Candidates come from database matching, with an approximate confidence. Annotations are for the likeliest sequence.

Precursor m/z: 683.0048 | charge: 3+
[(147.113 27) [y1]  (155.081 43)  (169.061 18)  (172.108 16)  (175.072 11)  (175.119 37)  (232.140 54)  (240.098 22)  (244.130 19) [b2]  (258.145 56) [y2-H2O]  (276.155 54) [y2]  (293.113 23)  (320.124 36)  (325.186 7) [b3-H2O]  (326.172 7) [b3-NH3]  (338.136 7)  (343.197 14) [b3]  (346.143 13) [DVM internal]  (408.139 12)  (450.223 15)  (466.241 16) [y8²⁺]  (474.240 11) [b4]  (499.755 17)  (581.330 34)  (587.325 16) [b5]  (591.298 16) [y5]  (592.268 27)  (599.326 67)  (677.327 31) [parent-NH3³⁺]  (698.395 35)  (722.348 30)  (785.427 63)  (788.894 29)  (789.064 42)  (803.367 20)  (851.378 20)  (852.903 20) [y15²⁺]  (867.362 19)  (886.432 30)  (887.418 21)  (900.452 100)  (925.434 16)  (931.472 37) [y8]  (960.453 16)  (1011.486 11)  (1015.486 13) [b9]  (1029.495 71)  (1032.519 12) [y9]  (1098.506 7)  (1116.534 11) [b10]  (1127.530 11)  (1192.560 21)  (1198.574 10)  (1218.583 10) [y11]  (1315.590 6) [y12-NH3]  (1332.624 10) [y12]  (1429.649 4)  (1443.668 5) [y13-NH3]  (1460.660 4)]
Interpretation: KDVMLQNGETPKDLSDEK
Match confidence: 99%
Chemical formula: C85H143N23O33S
Theoretical neutral mass: 2045.9939 Da
Bonds covered: 11 of 17
From protein: Chromodomain-helicase-DNA-binding protein 4 (Chd4, Q6PDQ2)
Taxon: Mus musculus
Observed mass: 2045.993 Da
Order not fixed by the main ion series: K1-D2, G8-E9, P11-D13, L14-D16

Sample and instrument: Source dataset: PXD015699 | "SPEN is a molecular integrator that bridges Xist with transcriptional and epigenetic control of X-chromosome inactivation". The sample was obtained from Mus musculus. Sample conditions: material: nuclear extract; extract: GFP-trap immunoprecipitate. Proteolysis was carried out with trypsin. These are HCD spectra acquired on Q Exactive HF-X.